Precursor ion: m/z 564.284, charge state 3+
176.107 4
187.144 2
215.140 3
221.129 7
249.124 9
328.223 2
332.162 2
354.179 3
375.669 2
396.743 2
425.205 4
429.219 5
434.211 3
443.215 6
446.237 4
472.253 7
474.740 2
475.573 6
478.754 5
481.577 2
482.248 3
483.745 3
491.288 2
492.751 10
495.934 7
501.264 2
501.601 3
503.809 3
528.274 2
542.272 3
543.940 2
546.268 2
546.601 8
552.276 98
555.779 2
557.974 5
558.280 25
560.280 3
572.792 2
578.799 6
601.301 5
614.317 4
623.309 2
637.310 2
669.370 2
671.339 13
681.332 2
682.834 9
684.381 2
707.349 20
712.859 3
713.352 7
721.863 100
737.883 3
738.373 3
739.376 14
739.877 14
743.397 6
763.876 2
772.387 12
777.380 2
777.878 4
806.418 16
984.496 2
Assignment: FTTNANHVVFNGAGNK
Match probability: 0.99
Next best: nothing close
Theoretical neutral mass: 1689.8223 Da
Bonds covered: 9 of 15
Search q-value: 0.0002
Protein's organism: Mus musculus
Interpreted peaks: a2 221.13, b2 249.12, b3-H2O 332.16, y7++ 354.18, b8-H2O++ 434.21, b8++ 443.22, y5 446.24, y14+++ 481.58, b9-H2O++ 483.75, b9++ 492.75, parent-H2O+++ 558.28, y6 560.28, y11++ 578.80, y12++ 614.32, b11++ 623.31, y13++ 671.34, y7 707.35, y14-H2O++ 712.86, y14-NH3++ 713.35, y14++ 721.86, y15-NH3++ 763.88, y15++ 772.39, y8 806.42, b9 984.50

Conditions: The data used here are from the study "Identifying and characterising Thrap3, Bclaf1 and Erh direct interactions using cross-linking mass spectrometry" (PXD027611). The sample originates from Mus musculus. Sample details: strain: mouse embryonic stem cells; material: nuclear extract; treatment: DSSO cross-linking; extract: anti-ARID1A immunoprecipitation, high-pH reversed-phase fractionated. Protein digestion was performed with trypsin. Spectra were acquired by CID fragmentation; the instrument was Orbitrap Fusion Lumos.